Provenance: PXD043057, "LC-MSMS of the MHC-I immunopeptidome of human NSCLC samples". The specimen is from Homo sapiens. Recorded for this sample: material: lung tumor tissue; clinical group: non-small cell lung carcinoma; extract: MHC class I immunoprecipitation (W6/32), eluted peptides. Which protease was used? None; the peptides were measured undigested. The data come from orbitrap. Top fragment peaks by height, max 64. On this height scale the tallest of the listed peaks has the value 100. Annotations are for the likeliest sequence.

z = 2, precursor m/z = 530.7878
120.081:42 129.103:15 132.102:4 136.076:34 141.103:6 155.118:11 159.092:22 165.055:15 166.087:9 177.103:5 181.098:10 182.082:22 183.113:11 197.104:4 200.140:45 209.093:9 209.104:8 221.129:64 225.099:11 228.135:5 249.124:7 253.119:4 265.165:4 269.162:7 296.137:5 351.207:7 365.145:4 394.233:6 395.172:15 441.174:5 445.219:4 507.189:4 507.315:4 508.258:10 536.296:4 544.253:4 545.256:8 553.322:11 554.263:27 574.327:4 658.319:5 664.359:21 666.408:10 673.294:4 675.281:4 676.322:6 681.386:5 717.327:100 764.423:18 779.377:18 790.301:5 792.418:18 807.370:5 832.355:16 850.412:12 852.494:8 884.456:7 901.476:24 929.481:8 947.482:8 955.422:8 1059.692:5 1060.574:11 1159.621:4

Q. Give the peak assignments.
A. {"132.102": "y1 +L", "269.162": "y2 +H", "553.322": "y4 +RQ", "666.408": "y5 +L", "852.494": "y6 +W", "209.093": "b2 +[Gln->pyro-Glu]-QP", "395.172": "b3 +W", "508.258": "b4 +L", "664.359": "b5 +R", "792.418": "b6 +Q", "929.481": "b7 +H", "536.296": "y4-NH3", "181.098": "a2", "764.423": "a6", "901.476": "a7", "1060.574": "precursor", "159.092": "immonium W"}

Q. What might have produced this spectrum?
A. [Gln->pyro-Glu]-QPWLRQHL
Estimated probability: 99%

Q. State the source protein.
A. Complement C2 (C2, P06681), residues 736 to 743.